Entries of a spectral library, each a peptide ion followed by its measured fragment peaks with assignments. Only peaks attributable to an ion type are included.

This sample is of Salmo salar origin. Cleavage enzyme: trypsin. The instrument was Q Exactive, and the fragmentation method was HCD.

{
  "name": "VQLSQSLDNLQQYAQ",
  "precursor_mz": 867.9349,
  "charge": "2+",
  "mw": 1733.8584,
  "peaks": [[101.071,0.21,"imm. Q"],[129.066,0.04,"y1-H2O+"],[130.050,0.48,"y1-NH3+"],[136.076,0.28,"imm. Y"],[147.076,1.00,"y1+"],[200.104,0.05,"y2-H2O+"],[200.140,0.04,"a2+"],[201.086,0.15,"y2-NH3+"],[201.123,0.05,"internal LS"],[207.113,0.04,"internal YA-CO"],[211.107,0.14,"b2-NH3+"],[216.097,0.05,"internal SQ"],[218.114,0.58,"y2+"],[228.134,0.65,"b2+"],[230.077,0.04,"internal DN"],[235.107,0.05,"internal YA"],[242.149,0.09,"internal QL"],[257.124,0.13,"internal QQ"],[264.134,0.08,"internal QY-CO"],[292.128,0.10,"internal QY"],[341.218,0.14,"b3+"],[356.192,0.03,"internal NLQ"],[363.166,0.10,"y3-H2O+"],[370.206,0.03,"internal LQQ"],[381.177,0.09,"y3+"],[410.242,0.04,"b4-H2O+"],[420.188,0.04,"internal QQY"],[428.249,0.04,"b4+"],[491.224,0.08,"y4-H2O+"],[509.236,0.06,"y4+"],[556.304,0.04,"b5+"]]
}
Probability correct: 99%